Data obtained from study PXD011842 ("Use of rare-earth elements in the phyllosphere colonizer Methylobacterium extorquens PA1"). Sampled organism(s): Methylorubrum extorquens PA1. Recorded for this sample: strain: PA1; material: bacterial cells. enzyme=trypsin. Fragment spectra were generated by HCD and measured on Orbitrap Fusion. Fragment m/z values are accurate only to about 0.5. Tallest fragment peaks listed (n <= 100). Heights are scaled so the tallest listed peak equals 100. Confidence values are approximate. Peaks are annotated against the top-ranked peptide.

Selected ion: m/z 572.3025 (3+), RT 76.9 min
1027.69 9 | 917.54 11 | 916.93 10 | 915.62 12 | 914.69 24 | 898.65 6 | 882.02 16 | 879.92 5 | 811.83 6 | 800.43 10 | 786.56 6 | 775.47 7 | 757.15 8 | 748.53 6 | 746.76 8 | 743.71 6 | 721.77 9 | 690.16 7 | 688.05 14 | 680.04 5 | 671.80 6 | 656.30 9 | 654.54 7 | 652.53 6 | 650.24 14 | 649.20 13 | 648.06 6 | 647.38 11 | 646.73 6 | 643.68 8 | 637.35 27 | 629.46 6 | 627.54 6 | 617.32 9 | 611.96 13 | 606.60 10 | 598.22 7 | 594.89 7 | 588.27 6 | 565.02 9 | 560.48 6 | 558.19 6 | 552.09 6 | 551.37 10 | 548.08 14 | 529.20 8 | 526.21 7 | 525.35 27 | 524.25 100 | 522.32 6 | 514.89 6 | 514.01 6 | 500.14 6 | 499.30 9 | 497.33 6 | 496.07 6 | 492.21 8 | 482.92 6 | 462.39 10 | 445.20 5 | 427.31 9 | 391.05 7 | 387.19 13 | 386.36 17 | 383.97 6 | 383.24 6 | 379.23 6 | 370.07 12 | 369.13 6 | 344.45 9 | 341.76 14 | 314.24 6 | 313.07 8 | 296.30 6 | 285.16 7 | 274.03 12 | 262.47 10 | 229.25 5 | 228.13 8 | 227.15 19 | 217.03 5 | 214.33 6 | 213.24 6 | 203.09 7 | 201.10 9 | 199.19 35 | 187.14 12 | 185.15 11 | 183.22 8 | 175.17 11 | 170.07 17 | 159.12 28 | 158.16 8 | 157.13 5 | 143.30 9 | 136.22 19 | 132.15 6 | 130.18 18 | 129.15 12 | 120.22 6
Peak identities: 136.22: Imm-Y, 157.13: y1-H2O, 158.16: y1-NH3, 159.12: Imm-W, 175.17: y1, 274.03: b2, 427.31: y3, 524.25: y4, 525.35: y4 13C, 565.02: y9 2+, 637.35: y5, 721.77: y12 2+, 800.43: y6, 1027.69: y8
Suggested sequence: WSIVTTLNYLPHDR
Match confidence: very high
Other contenders: nothing close
Modifications: none | Theoretical neutral mass: 1713.8839 Da | Explained intensity: 27% | Bond coverage: 8 of 13 | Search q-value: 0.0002 | From protein: Cobaltochelatase subunit CobS (cobS, A0A1S1NV46) | Location: 210-223 | Taxon: Methylorubrum extorquens | Neutral mass: 1713.886 Da | Residues the ladder does not order: W1-S2, I3-T5, L7-N8, H12-D13